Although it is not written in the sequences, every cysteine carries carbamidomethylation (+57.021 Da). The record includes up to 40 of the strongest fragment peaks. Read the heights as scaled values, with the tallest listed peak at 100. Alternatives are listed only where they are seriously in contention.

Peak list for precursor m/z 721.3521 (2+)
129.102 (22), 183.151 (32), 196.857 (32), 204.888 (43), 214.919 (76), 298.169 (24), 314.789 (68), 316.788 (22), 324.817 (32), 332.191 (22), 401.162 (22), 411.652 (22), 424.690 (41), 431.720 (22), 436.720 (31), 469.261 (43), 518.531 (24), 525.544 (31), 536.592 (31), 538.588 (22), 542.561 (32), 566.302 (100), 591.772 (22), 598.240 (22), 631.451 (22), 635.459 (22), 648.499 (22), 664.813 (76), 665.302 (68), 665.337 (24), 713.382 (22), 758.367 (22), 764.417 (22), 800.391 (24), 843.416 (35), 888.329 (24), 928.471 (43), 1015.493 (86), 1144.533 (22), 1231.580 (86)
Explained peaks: y5 = 566.302; y9 = 1015.493; y11 = 1231.580; y12++ = 664.813; y8 = 928.471; a2 = 183.151; y1-H2O = 129.102; y3 = 332.191; y10 = 1144.533
Sequence: LPSESSQFPHGQK (99%)
Mods: none | Monoisotopic mass: 1440.6997 Da | Error: -7.0 ppm

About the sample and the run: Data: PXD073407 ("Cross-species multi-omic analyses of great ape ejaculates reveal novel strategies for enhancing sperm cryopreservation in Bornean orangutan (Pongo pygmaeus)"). Species listed for the study: Pan troglodytes and Pongo pygmaeus. Sample conditions: material: sperm cells. The proteins were cleaved with trypsin. Run on Orbitrap Fusion.